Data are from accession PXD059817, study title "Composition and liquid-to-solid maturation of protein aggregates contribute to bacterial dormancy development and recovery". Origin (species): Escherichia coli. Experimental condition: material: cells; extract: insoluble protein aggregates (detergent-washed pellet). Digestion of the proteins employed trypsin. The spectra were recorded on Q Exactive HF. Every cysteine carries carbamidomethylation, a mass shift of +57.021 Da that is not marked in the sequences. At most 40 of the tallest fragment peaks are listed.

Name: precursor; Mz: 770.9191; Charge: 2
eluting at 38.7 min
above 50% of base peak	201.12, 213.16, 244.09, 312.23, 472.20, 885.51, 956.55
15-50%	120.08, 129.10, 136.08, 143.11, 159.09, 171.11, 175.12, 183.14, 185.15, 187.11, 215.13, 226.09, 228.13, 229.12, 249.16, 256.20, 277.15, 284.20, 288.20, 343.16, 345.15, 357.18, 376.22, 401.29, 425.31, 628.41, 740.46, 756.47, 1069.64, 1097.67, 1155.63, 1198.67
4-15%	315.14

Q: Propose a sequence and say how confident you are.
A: DLNELAEQNLILR [99%]

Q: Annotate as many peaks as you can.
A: 175.12 is y1, 201.12 is a2, 228.13 is internal LN, 229.12 is b2, 244.09 is internal NE, 288.20 is y2, 343.16 is b3, 357.18 is internal LNE, 401.29 is y3, 472.20 is b4, 628.41 is y5, 756.47 is y6, 885.51 is y7, 956.55 is y8, 1069.64 is y9, 1198.67 is y10

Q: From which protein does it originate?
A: Glycerol-3-phosphate regulon repressor (glpR, P0ACL0), residues 39 to 51.

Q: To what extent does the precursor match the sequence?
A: Calc. m/z 770.9201, error -1.3 ppm.

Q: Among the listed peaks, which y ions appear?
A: y1, y2, y3, y5, y6, y7, y8, y9 and y10.

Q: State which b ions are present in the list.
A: b2, b3 and b4.